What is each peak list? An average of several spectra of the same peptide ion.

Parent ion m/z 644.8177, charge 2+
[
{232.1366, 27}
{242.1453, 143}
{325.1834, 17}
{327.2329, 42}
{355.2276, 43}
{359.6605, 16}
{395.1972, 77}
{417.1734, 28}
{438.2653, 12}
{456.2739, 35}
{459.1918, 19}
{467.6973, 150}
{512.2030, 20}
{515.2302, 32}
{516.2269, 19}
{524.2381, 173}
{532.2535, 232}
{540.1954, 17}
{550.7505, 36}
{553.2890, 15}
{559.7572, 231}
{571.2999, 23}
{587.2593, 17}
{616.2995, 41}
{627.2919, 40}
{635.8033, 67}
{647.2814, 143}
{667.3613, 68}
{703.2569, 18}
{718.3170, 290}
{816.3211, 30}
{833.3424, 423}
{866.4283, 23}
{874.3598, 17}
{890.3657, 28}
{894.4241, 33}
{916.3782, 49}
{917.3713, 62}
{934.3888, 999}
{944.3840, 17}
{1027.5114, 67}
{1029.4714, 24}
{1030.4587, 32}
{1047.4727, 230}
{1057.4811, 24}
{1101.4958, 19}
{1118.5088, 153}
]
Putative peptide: GLAITDADHYGR [99%]
Molecular formula: C55H85N17O19; Calculated mass: 1287.6208 Da
Annotated peaks: {"934.3888": "y8", "833.3424": "y7", "718.3170": "y6", "532.2535": "y4", "559.7572": "y10(2+)", "1047.4727": "y9", "524.2381": "y9(2+)", "1118.5088": "y10", "467.6973": "y8(2+)", "242.1453": "b3", "647.2814": "y5", "395.1972": "y3", "635.8033": "prec-H2O(2+)", "917.3713": "y8-NH3", "916.3782": "y8-H2O", "355.2276": "b4", "327.2329": "a4", "616.2995": "y11(2+)", "550.7505": "y10-H2O(2+)", "456.2739": "b5", "894.4241": "b9", "515.2302": "y4-NH3", "816.3211": "y7-NH3", "417.1734": "y7(2+)", "232.1366": "y2", "1029.4714": "y9-H2O", "1057.4811": "b10", "866.4283": "a9", "571.2999": "b6", "516.2269": "y4-NH3+i", "359.6605": "y6(2+)", "553.2890": "b6-H2O", "438.2653": "b5-H2O"}

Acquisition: Sample source (organism): Zea mays. The technique used to fragment the peptides was CID.